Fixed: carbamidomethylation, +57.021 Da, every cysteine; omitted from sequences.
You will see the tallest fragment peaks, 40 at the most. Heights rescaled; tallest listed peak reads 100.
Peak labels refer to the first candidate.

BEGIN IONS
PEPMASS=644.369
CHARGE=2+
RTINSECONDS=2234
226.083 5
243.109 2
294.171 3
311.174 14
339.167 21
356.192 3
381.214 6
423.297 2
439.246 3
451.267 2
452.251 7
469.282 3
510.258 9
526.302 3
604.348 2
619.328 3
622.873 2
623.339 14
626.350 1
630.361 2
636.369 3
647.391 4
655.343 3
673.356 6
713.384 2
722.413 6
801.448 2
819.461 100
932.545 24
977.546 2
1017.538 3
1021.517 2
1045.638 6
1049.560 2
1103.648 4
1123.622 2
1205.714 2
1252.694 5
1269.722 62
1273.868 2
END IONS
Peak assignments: {"226.083": "b2-NH3", "243.109": "b2", "339.167": "b3-NH3", "356.192": "b3", "451.267": "b4-H2O", "452.251": "b4-NH3", "469.282": "b4", "619.328": "y5", "801.448": "y7-H2O", "819.461": "y7", "932.545": "y8", "1045.638": "y9"}
Assignment: NQLIISNAKMR, probability 90%
Formula: C54H98N18O16S; Source protein: Dynein axonemal heavy chain 1 (DNAH1, Q9P2D7); Order not shown by the fragments: N1-Q2, I5-S6, N7-R11

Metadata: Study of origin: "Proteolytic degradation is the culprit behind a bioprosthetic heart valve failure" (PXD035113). Taxonomy: Homo sapiens. Protease for the digest: trypsin. Instrument used: maXis.